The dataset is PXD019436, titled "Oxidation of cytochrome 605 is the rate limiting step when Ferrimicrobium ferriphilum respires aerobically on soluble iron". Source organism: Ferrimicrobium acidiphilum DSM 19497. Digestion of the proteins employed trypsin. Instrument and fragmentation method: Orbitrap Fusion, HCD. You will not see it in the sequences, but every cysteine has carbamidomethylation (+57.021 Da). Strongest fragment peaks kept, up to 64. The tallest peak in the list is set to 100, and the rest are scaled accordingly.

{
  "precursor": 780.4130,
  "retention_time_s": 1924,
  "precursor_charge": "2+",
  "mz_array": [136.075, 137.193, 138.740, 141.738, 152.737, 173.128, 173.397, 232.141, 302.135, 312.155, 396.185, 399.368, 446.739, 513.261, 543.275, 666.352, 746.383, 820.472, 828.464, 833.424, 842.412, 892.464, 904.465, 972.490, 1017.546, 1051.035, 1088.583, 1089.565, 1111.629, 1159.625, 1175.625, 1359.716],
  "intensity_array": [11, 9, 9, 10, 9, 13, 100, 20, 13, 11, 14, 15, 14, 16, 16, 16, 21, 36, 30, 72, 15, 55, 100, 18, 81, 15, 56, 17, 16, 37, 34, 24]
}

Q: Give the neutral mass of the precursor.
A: The m/z less the proton mass (1.00728), all multiplied by 2, is 1558.811 Da.

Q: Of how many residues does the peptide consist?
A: Its length is 15 residues.

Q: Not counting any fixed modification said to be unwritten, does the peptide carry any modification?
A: Nope.

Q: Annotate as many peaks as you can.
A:
m/z 232.141: y2
m/z 746.383: y6
m/z 833.424: y7
m/z 904.465: y8
m/z 1017.546: y9
m/z 1088.583: y10
m/z 1159.625: y11
m/z 1359.716: y13
m/z 543.275: b6
m/z 312.155: b3-H2O
m/z 173.128: a2
m/z 302.135: int TEA

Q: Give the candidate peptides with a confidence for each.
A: VTEAAALASTQWVGR
Probability correct: 0.99

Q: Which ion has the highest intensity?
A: m/z 904.465 corresponds to y8, i.e. the last 8 residues (ASTQWVGR), charge 1+.

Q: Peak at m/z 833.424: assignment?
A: That peak, m/z 833.424, is y7: the last 7 residues (STQWVGR), charge 1+.